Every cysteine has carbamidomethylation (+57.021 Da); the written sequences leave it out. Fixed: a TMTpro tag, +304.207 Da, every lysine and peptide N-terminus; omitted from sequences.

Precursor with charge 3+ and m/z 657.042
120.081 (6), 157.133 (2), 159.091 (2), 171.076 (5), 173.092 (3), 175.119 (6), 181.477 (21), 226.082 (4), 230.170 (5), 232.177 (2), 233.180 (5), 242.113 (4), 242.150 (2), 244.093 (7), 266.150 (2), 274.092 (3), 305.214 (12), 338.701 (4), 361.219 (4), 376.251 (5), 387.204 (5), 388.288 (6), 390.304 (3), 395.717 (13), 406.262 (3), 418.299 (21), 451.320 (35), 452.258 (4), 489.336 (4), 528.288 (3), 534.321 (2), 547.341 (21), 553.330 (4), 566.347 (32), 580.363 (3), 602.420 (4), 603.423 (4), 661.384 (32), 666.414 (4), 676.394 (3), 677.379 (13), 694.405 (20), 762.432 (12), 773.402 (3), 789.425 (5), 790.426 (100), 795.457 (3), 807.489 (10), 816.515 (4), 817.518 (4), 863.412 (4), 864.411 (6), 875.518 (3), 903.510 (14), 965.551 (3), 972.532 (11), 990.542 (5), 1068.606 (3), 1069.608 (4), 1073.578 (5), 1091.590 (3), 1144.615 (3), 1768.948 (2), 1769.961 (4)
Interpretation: LENELSTALQDK
Reliability: confident
Modified residues: only the fixed ones
Monoisotopic mass: 1968.1025 Da
Explained intensity: 68%
Backbone bonds with an ion: 11 of 11
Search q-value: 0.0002
Protein match: Nuclear mitotic apparatus protein 1 (Numa1, E9Q7G0)
Position in protein: 360-371
Protein's organism: Mus musculus
Observed mass: 1968.104 Da
Fragment annotation: int TA = 173.092 | int EN-H2O = 226.082 | int LQ = 242.150 | int EN = 244.093 | whole tag = 305.214 | y3-H2O^2 = 338.701 | a1 = 390.304 | b1 = 418.299 | y1 = 451.320 | b2 = 547.341 | y2 = 566.347 | b3 = 661.384 | y3-H2O = 676.394 | y3-NH3 = 677.379 | y3 = 694.405 | a4 = 762.432 | b4-NH3 = 773.402 | b4 = 790.426 | y4 = 807.489 | a5 = 875.518 | b5 = 903.510 | b6-H2O = 972.532 | b6 = 990.542 | b7-H2O = 1073.578 | b7 = 1091.590 | b8-H2O = 1144.615

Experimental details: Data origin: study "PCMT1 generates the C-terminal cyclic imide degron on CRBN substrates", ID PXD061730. Species in the dataset: Homo sapiens and Mus musculus. Conditions of this sample: run type: fraction series; material: hippocampus; tmt channels: wild type and Crbn knockout mice (4 each); fraction: 4. Protease: trypsin. The instrument was Orbitrap Eclipse, and the fragmentation method was HCD.